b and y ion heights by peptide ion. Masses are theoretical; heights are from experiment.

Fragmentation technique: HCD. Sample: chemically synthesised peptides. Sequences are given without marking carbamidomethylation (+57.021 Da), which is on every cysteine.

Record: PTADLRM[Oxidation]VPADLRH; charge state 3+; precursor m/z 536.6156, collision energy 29
156.077 13 y1
199.108 25 b2
213.135 1 y3++
270.145 3 b3
312.178 1 y2
327.682 3 b6++
354.693 17 y6++
385.172 21 b4
401.200 21 b7++
404.227 1 y7++
425.262 71 y3
450.734 24 b8++
499.260 3 b9++
534.779 2 b10++
540.289 6 y4
555.795 2 y9++
592.292 19 b11++
611.326 7 y5
612.338 55 y10++
654.357 1 b6
669.851 13 y11++
705.370 72 y12++
708.379 41 y6
726.885 4 b13++
755.893 100 y13++
801.392 3 b7
807.447 2 y7
900.461 6 b8
954.483 1 y8

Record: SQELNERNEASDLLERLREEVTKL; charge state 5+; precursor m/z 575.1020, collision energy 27
132.102 42 y1
216.098 100 b2
260.197 16 y2
345.140 16 b3
381.900 5 y9+++
500.303 39 y12+++
567.656 10 y14+++
591.335 8 y15+++
672.364 10 y17+++
724.397 8 y18+++
761.716 9 b19+++
805.426 34 y20+++
843.121 34 y21+++
850.981 8 y14++

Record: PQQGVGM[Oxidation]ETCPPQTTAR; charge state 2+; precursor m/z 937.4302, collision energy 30
175.119 9 y1
226.119 41 b2
246.156 7 y2
347.204 10 y3
354.177 39 b3
411.199 18 b4
448.251 12 y4
510.267 24 b5
576.310 3 y5
673.363 12 y6
714.324 3 b7
770.416 100 y7
824.875 16 y15++
843.367 5 b8
888.904 8 y16++
930.446 24 y8
944.414 6 b9
1031.494 21 y9
1104.445 11 b10
1160.536 16 y10
1307.572 7 y11
1364.593 31 y12
1463.662 4 y13
1520.683 16 y14

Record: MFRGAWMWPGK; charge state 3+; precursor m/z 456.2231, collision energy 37
147.113 28 y1
151.097 4 y3++
204.134 50 y2
279.116 2 b2
282.142 2 b5++
301.187 100 y3
435.217 5 b3
487.266 16 y4
492.239 6 b4
563.276 22 b5
618.307 14 y5
618.311 14 y10++
749.355 33 b6
804.386 2 y6
880.396 11 b7

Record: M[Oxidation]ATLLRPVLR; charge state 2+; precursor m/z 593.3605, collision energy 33
175.119 100 y1
219.080 23 b2
288.203 8 y2
320.127 6 b3
377.258 2 y6++
433.212 3 b4
433.800 8 y7++
484.324 42 y4
506.305 2 b9++
519.843 15 y9++
702.397 6 b6
753.509 2 y6
898.518 2 b8
1011.602 16 b9

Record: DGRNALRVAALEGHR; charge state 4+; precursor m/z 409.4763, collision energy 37
156.593 20 y2++
175.119 78 y1
185.103 14 y3++
294.835 3 b8+++
312.178 16 y2
329.157 3 b3
369.199 79 y3
392.215 40 b7++
441.749 22 b8++
477.267 74 b9++
498.242 52 y4
504.789 3 y9++
512.786 100 b10++
514.237 6 b5
569.328 14 b11++
611.326 5 y5
627.321 5 b6
753.400 3 y7

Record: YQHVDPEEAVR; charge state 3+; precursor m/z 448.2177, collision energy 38
175.119 72 y1
215.098 2 b3++
274.187 19 y2
292.129 5 b2
322.145 17 b5++
345.224 62 y3
350.685 8 y6++
370.672 4 b6++
429.188 52 b3
474.267 100 y4
528.257 11 b4
603.310 42 y5
643.283 39 b5
700.362 40 y6
740.336 4 b6
815.389 3 y7
869.379 2 b7
914.458 3 y8

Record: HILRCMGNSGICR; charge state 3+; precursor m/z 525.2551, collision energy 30
175.119 14 y1
251.150 20 b2
335.150 2 y2
406.207 2 b6++
434.718 2 b7++
448.234 2 y3
491.739 4 b8++
505.255 6 y4
535.255 2 b9++
563.766 5 b10++
592.287 10 y5
605.766 4 y10++
620.308 1 b11++
662.308 100 y11++
706.330 6 y6
718.850 75 y12++
763.352 10 y7

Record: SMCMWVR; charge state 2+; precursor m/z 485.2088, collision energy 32
175.119 14 y1
219.080 7 b2
274.187 8 y2
376.173 5 y5++
379.110 7 b3
441.693 1 y6++
460.267 27 y3
591.307 36 y4
751.338 100 y5
882.378 3 y6

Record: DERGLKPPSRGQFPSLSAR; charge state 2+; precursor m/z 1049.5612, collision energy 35
175.119 26 y1
245.077 1 b2
246.156 3 y2
333.188 3 y3
401.178 8 b3
446.272 2 y4
458.199 2 b4
571.283 3 b5
630.357 7 y6
699.378 16 b6
700.376 7 y13++
777.425 3 y7
849.476 19 y16++
905.484 6 y8
927.526 28 y17++
962.505 48 y9
992.048 100 y18++
1399.744 2 y13

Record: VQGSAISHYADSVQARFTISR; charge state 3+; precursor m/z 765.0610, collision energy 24
175.119 1 y1
228.134 19 b2
285.156 5 b3
372.188 2 b4
443.225 4 b5
556.309 3 b6
582.828 22 y10++
640.341 2 y11++
675.860 5 y12++
757.392 14 y13++
780.400 3 b8
825.921 16 y14++
869.437 40 y15++
925.979 20 y16++
943.463 2 b9
961.498 12 y17++
1005.014 10 y18++
1033.524 100 y19++
1060.032 3 b20++
1097.554 3 y20++
1129.527 7 b11
1164.648 2 y10